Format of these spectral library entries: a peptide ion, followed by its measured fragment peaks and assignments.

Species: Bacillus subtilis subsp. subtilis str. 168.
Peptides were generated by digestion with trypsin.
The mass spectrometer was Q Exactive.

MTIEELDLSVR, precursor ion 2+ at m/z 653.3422
    960.501  100 y8
    192.069  95
    1073.584  70 y9
    831.461  65 y7
    160.079  55
    215.140  46 TI internal
    215.085  43 b2-H2O
    233.096  41 b2
    205.101  38 a2
    243.134  34 IE internal
    702.409  34 y6
    854.426  32
    224.041  31
    328.167  30 b3-H2O
    129.102  28
    136.076  27
    203.019  25
    589.325  23 y5
    143.118  23
    120.081  21
    102.055  20 imm. E
    201.123  19 LS internal
    835.427  19
    171.113  19
    104.053  19 imm. M
    175.118  18 y1
    474.302  18 y4
    918.430  18
    187.144  17 TI-CO internal
    797.412  13
    1174.630  12 y10
    619.291  11
    343.206  11 y3-H2O
    147.113  11
    361.215  11 y3
    274.186  10 y2
    110.071  10
    684.326  9
    130.086  9
    1507.079  8
P(correct): 0.99

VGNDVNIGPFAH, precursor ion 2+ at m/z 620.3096
    110.072  100 imm. H
    528.258  83 y5
    167.082  78
    342.148  66
    184.108  54
    129.103  50 a2
    821.405  50
    187.108  44
    156.077  44 y1
    755.385  41 y7
    386.165  30 b4
    159.011  27
    120.081  25 imm. F
    230.114  25
    383.139  23
    159.077  23
    215.104  22
    242.094  22
    304.162  22
    214.101  21
    200.140  19
    227.114  19 y2
    1023.477  19
    641.343  18 y6
    251.151  17
    471.238  17 y4
    243.133  17
    780.336  16
    854.449  16 y8
    326.116  15
    287.099  15 GND internal
    136.076  14
    228.135  14
    175.119  13
    159.113  13
    300.154  12
    215.139  12
    910.387  11
    101.072  11
    230.078  11
P(correct): 0.99

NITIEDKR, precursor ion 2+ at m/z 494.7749
    200.140  100 a2
    761.417  63 y6
    303.214  43 y2
    228.135  19 b2
    175.119  14 y1
    660.369  14 y5
    155.118  13
    183.113  12
    547.283  12 y4
    187.144  10 IT-CO internal
    136.076  8
    199.180  8
    239.010  7
    129.103  7
    141.103  6
    311.172  6 b3-H2O
    175.090  6
    143.118  5
    215.140  5 IT internal
    203.085  5
    763.388  4
    418.241  4 y3
    147.113  4
    138.092  4
    329.182  4 b3
    381.213  3 y6^2
    101.071  3
    674.385  3
    110.072  3
    210.966  3
    130.087  3
    858.505  3
    211.108  3 b2-NH3
    442.745  2
    744.389  2 y6-NH3
    884.477  2
    310.214  2
    573.333  2
    204.135  2
    227.176  2
P(correct): 0.99

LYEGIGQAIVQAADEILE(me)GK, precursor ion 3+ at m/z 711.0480
    249.160  100 a2
    136.076  93 imm. Y
    120.081  92
    959.502  61 y9
    460.275  59 y4
    888.463  49 y8
    927.475  48
    235.108  47
    832.419  44 b8
    204.135  39 y2
    945.506  37 b9
    173.128  36
    228.135  35 VQ internal
    347.192  35 y3
    101.072  35 imm. Q
    1087.559  33 y10
    329.181  33 y3-H2O
    277.155  32 b2
    257.125  30 GQA internal
    175.119  29
    783.373  29
    666.354  27
    814.428  27
    463.218  26 b4
    186.087  26 GQ internal
    104.053  25
    245.077  23 DE internal
    1070.552  23
    817.427  22 y7
    110.071  20
    1186.621  20 y11
    116.071  20
    199.180  19
    896.468  19
    201.124  15
    354.615  12
    187.071  12 EG internal
    350.133  12 YEG internal
    429.199  12 ADEI internal
    818.444  11
P(correct): 0.90

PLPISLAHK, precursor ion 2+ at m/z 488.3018
    183.149  100 a2
    765.462  75 y7
    211.144  30 b2
    555.326  20 y5
    284.172  15 y2
    266.161  8 y2-H2O
    619.356  7 PISLAH internal
    355.209  7 y3
    668.410  7 y6
    747.452  6 y7-H2O
    110.072  5 imm. H
    637.369  5
    147.113  4 y1
    129.102  4 y1-H2O
    591.365  4
    482.298  4 PISLA internal
    298.176  4 PIS internal
    537.314  3 y5-H2O
    468.292  3 y4
    878.545  3 y8
    209.104  3 AH internal
    409.219  2 SLAH internal
    411.261  2 LPIS internal
    156.077  2
    130.086  2 y1-NH3
    454.302  1
    381.224  1
    393.247  1
    464.289  1
    280.166  1 PIS-H2O internal
    143.118  1
P(correct): 0.99